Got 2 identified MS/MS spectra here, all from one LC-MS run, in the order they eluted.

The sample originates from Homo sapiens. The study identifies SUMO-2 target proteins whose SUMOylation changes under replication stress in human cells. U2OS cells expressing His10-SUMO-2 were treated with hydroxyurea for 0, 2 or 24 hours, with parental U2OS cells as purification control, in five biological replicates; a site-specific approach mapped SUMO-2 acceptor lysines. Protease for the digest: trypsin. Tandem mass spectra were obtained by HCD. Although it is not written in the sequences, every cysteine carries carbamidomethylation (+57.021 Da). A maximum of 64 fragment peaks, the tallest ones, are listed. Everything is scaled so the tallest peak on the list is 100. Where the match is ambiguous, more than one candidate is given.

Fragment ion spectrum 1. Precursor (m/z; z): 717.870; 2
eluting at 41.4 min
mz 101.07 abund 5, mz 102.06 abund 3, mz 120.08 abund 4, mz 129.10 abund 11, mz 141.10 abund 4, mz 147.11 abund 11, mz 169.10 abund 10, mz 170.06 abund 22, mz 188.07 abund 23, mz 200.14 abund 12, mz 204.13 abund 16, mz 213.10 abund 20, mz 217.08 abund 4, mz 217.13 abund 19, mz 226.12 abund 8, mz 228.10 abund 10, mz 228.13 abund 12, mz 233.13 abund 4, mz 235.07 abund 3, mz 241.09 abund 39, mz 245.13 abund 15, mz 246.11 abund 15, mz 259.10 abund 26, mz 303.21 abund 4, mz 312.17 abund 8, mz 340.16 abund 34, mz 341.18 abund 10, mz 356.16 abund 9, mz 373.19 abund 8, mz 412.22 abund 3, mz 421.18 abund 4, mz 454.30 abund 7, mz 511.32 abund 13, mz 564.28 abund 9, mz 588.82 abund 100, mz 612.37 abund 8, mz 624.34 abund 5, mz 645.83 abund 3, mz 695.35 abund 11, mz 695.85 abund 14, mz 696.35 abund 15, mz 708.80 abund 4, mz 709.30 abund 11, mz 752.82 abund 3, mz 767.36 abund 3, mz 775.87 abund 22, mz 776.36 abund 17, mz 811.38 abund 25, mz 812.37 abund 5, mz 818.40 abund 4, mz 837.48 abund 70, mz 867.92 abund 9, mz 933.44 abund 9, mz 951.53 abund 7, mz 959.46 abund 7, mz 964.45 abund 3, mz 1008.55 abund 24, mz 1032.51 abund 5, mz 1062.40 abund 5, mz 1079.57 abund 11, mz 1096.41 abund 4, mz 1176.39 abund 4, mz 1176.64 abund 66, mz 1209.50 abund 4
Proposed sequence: [+43.0058]-GSAPAGNPGATGPPLK
Estimated confidence: 0.99
Other candidates: n/a
Labelled peaks:
mz 101.07 abund 5 = none, mz 102.06 abund 3 = none, mz 120.08 abund 4 = none, mz 129.10 abund 11 = y1-H2O, mz 141.10 abund 4 = internal-AP-CO, mz 147.11 abund 11 = y1, mz 169.10 abund 10 = internal-AP, mz 170.06 abund 22 = b2-H2O, mz 188.07 abund 23 = b2, mz 200.14 abund 12 = none, mz 204.13 abund 16 = none, mz 213.10 abund 20 = none, mz 217.08 abund 4 = none, mz 217.13 abund 19 = none, mz 226.12 abund 8 = internal-PAG, mz 228.10 abund 10 = none, mz 228.13 abund 12 = none, mz 233.13 abund 4 = none, mz 235.07 abund 3 = none, mz 241.09 abund 39 = b3-H2O, mz 245.13 abund 15 = none, mz 246.11 abund 15 = none, mz 259.10 abund 26 = b3, mz 303.21 abund 4 = none, mz 312.17 abund 8 = none, mz 340.16 abund 34 = internal-PAGN, mz 341.18 abund 10 = none, mz 356.16 abund 9 = b4, mz 373.19 abund 8 = none, mz 412.22 abund 3 = none, mz 421.18 abund 4 = none, mz 454.30 abund 7 = y4, mz 511.32 abund 13 = y5, mz 564.28 abund 9 = none, mz 588.82 abund 100 = y13^2, mz 612.37 abund 8 = y6, mz 624.34 abund 5 = y14^2, mz 645.83 abund 3 = none, mz 695.35 abund 11 = none, mz 695.85 abund 14 = none, mz 696.35 abund 15 = none, mz 708.80 abund 4 = none, mz 709.30 abund 11 = none, mz 752.82 abund 3 = none, mz 767.36 abund 3 = none, mz 775.87 abund 22 = none, mz 776.36 abund 17 = none, mz 811.38 abund 25 = none, mz 812.37 abund 5 = none, mz 818.40 abund 4 = none, mz 837.48 abund 70 = y9, mz 867.92 abund 9 = none, mz 933.44 abund 9 = none, mz 951.53 abund 7 = y10, mz 959.46 abund 7 = none, mz 964.45 abund 3 = none, mz 1008.55 abund 24 = y11, mz 1032.51 abund 5 = none, mz 1062.40 abund 5 = none, mz 1079.57 abund 11 = none, mz 1096.41 abund 4 = none, mz 1176.39 abund 4 = none, mz 1176.64 abund 66 = y13, mz 1209.50 abund 4 = none

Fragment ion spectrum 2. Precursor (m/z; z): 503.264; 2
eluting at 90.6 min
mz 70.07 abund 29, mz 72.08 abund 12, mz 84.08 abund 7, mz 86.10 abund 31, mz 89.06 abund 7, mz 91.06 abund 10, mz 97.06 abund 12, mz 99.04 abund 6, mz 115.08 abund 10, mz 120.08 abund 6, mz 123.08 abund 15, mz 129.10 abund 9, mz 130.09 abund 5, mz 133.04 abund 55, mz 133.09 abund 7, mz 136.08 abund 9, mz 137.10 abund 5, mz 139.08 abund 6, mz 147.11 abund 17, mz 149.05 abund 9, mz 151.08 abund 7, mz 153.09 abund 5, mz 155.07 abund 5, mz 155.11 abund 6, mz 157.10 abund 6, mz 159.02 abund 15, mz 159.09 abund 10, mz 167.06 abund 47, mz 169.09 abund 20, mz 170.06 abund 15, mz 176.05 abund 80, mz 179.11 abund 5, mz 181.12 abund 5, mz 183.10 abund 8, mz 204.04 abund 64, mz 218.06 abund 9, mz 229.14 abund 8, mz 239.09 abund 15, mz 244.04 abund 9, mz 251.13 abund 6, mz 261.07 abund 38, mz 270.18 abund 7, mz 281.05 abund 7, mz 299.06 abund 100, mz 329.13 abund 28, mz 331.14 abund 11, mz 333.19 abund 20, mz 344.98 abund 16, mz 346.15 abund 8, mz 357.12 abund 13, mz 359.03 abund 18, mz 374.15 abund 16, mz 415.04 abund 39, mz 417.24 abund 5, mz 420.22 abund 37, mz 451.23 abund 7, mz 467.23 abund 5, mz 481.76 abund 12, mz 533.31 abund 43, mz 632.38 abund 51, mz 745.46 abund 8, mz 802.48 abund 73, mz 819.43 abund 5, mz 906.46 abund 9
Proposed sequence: [+43.0058]-CGLVLSWK
Estimated confidence: 0.99
Other candidates: n/a
Labelled peaks:
mz 70.07 abund 29 = none, mz 72.08 abund 12 = Imm-V, mz 84.08 abund 7 = Imm-K-NH3, mz 86.10 abund 31 = Imm-L/I, mz 89.06 abund 7 = none, mz 91.06 abund 10 = none, mz 97.06 abund 12 = none, mz 99.04 abund 6 = none, mz 115.08 abund 10 = none, mz 120.08 abund 6 = none, mz 123.08 abund 15 = none, mz 129.10 abund 9 = y1-H2O, mz 130.09 abund 5 = y1-NH3, mz 133.04 abund 55 = Imm-C(cam), mz 133.09 abund 7 = none, mz 136.08 abund 9 = none, mz 137.10 abund 5 = none, mz 139.08 abund 6 = none, mz 147.11 abund 17 = y1, mz 149.05 abund 9 = none, mz 151.08 abund 7 = none, mz 153.09 abund 5 = none, mz 155.07 abund 5 = none, mz 155.11 abund 6 = none, mz 157.10 abund 6 = none, mz 159.02 abund 15 = none, mz 159.09 abund 10 = Imm-W, mz 167.06 abund 47 = none, mz 169.09 abund 20 = none, mz 170.06 abund 15 = none, mz 176.05 abund 80 = a1, mz 179.11 abund 5 = none, mz 181.12 abund 5 = none, mz 183.10 abund 8 = none, mz 204.04 abund 64 = b1, mz 218.06 abund 9 = none, mz 229.14 abund 8 = none, mz 239.09 abund 15 = none, mz 244.04 abund 9 = none, mz 251.13 abund 6 = none, mz 261.07 abund 38 = b2, mz 270.18 abund 7 = internal-GLV, mz 281.05 abund 7 = none, mz 299.06 abund 100 = none, mz 329.13 abund 28 = none, mz 331.14 abund 11 = none, mz 333.19 abund 20 = y2, mz 344.98 abund 16 = none, mz 346.15 abund 8 = a3, mz 357.12 abund 13 = none, mz 359.03 abund 18 = none, mz 374.15 abund 16 = b3, mz 415.04 abund 39 = none, mz 417.24 abund 5 = none, mz 420.22 abund 37 = y3, mz 451.23 abund 7 = none, mz 467.23 abund 5 = none, mz 481.76 abund 12 = none, mz 533.31 abund 43 = y4, mz 632.38 abund 51 = y5, mz 745.46 abund 8 = y6, mz 802.48 abund 73 = y7, mz 819.43 abund 5 = none, mz 906.46 abund 9 = none